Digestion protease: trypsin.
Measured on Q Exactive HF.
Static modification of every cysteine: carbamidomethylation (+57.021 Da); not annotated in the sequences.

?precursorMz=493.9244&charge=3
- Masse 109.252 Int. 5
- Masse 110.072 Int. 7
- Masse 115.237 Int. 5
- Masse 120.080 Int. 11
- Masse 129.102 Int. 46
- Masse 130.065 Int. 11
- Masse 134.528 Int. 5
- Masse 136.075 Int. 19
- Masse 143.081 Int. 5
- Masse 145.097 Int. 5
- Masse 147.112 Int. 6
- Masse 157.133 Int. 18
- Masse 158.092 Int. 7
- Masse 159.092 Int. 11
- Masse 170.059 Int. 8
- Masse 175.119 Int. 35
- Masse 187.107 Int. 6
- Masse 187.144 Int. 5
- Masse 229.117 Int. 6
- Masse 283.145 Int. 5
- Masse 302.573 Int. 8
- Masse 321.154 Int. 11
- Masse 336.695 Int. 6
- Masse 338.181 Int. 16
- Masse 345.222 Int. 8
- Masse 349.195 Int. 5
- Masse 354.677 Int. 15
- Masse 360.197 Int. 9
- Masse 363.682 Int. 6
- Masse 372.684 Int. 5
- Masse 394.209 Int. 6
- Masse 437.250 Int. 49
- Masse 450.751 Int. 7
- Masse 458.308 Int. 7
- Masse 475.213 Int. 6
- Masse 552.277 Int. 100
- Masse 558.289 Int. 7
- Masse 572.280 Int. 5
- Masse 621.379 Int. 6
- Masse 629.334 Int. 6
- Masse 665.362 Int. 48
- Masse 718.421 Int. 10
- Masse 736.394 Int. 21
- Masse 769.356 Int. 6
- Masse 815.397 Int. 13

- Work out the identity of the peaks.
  {"136.075": "imm(Y)", "143.081": "int(AA)", "158.092": "y1-NH3", "159.092": "imm(W)", "175.119": "y1", "229.117": "int(LD)", "321.154": "y2-NH3", "338.181": "y2", "363.682": "b6-H2O^2+", "372.684": "b6^2+", "437.250": "y3", "552.277": "y4", "665.362": "y5", "736.394": "y6", "815.397": "b7"}

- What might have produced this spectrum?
  DKKWDAALDVYR
How sure: 98%

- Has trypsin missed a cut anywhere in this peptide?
  The chain stayed uncut after K2 and K3, which makes 2.